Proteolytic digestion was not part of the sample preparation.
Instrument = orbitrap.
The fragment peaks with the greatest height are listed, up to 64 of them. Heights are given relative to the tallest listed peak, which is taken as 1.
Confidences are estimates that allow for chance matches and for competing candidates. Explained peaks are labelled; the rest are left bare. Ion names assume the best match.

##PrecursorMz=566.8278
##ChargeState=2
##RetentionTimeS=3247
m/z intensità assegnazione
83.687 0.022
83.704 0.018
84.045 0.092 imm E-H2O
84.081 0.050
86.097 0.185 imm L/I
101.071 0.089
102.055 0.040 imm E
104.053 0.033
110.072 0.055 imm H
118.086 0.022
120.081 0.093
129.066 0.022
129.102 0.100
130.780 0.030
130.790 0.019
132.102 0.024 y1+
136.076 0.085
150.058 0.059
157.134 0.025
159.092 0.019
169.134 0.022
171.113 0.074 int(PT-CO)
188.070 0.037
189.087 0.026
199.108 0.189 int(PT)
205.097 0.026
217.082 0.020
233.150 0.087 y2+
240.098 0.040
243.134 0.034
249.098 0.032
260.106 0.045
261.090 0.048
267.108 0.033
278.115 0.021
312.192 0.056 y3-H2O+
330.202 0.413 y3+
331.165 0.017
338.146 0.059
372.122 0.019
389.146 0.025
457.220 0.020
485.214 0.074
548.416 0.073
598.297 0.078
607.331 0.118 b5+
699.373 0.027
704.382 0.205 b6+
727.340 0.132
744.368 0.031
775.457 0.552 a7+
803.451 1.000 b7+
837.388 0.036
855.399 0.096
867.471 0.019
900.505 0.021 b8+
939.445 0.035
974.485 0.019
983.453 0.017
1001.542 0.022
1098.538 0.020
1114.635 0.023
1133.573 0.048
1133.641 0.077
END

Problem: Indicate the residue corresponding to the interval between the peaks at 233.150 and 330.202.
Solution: The spacing comes out at 97.052. That corresponds to proline (P), residue mass 97.053.

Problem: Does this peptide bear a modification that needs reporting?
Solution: Modifications to report: none.

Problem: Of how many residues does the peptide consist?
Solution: 10 residues in total.

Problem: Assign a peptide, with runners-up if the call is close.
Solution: RLHAEPVPTL
Match probability: 99%
Another precursor seems to contribute: AEHFLEQQM (2+), giving 150.058 (y1+), 278.115 (y2+), 338.146 (b3+), 485.214 (b4+), 598.297 (b5+), 727.340 (b6+), 855.399 (b7+), 983.453 (b8+)